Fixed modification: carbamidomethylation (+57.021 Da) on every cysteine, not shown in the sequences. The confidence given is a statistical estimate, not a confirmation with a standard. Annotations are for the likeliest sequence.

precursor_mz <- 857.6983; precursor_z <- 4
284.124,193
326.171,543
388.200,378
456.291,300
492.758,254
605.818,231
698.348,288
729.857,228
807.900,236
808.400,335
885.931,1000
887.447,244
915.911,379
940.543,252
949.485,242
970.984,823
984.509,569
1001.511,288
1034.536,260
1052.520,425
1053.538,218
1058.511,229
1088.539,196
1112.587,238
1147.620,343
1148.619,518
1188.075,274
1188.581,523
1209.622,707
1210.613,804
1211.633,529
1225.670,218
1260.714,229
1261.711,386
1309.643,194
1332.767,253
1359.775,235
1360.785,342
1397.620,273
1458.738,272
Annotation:
| m/z | ion |
|---|---|
| 698.348 | b12++ |
| 885.931 | b15++ |
| 940.543 | y9 |
| 970.984 | b17++ |
| 1052.520 | b18++ |
| 1053.538 | y29+++ |
| 1188.075 | b21++ |
| 1188.581 | b21++ isotope |
| 1225.670 | y12 |
Matches:
1. RLQMPDRENPGTFIDIGYVGDIEAINPAVVK	fairly confident
PTMs: none
Formula: C152H243N41O47S
Theoretical neutral mass: 3426.7606 Da
Precursor mass error: +1.0 ppm
Bond coverage: 8 of 30
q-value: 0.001
Organism: Cupriavidus metallidurans

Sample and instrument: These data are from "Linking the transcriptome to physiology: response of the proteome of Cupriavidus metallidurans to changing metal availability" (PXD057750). The sample was obtained from Cupriavidus metallidurans CH34. The sample: medium: Tris-buffered mineral salt medium with sodium gluconate. The proteins were cleaved with trypsin. Which instrument and fragmentation? Orbitrap Exploris 480 and HCD.